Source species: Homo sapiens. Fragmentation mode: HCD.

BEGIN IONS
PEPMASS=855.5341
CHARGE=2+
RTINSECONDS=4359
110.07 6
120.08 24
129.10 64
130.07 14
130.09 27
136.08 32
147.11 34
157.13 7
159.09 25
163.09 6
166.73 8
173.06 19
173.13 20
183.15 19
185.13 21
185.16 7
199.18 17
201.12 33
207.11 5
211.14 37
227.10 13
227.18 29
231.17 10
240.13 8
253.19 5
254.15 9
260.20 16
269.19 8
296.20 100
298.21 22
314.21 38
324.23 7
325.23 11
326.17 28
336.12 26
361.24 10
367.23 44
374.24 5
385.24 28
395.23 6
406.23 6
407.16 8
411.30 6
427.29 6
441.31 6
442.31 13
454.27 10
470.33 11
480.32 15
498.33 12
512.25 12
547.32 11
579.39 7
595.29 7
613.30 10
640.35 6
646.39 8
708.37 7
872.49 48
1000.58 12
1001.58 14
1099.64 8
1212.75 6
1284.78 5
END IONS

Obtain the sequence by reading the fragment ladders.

The precursor at m/z 855.5341, charge 2+, has a neutral mass of 1709.054 Da.

y-ion series, C-terminus onward, starting at 19.018 (water plus a proton):
y1 147.11: +128.09 = K
y2 260.20: +113.09 = L/I
y3 361.24: +101.04 = T
y4 547.32: +186.08 = W
y5 646.39: +99.07 = V
y7 872.49: +226.10 = a mass that would fit E + P
y8 1000.58: +128.09 = K
y9 1099.64: +99.06 = V
From the end of the y ladder to the whole peptide (MH+): 610.42 = residues left unassigned

From a start of one proton (1.007), the b ions read from the N-terminal end:
b2 201.12: +200.11 = a mass that would fit L/I + S, or T + V
b3 314.21: +113.09 = L/I
b4 427.29: +113.08 = L/I
b5 498.33: +71.04 = A

Between the cleavages of b 498.33 and y 1099.64, by the precursor mass: 113.10 = L/I

Combined: <gap 200.11>LLALVK<gap 226.10>VWTLK. These steps give only the mass of each gap. Mass does not tell L from I, so L stands for either.

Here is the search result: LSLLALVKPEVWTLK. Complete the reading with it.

LS weighs 200.116, for the gap of 200.11.
PE weighs 226.095, for the gap of 226.10.
Peptide mass: 1709.049 Da (calculated).

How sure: confident, 99%
Explained peaks: y1-18 129.10; y1-17 130.09; y1 147.11; W immonium 159.09; a2 173.13; b2 201.12; y2 260.20; b3-18 296.20; internal-LLA 298.21; b3 314.21; internal-PEV 326.17; y3 361.24; internal-SLLA 385.24; b4 427.29; internal-VKPE 454.27; a5 470.33; b5-18 480.32; b5 498.33; internal-PEVW 512.25; y4 547.32; internal-PEVWT 613.30; y5 646.39; y7 872.49; y8 1000.58; y8+i 1001.58; y9 1099.64; y10 1212.75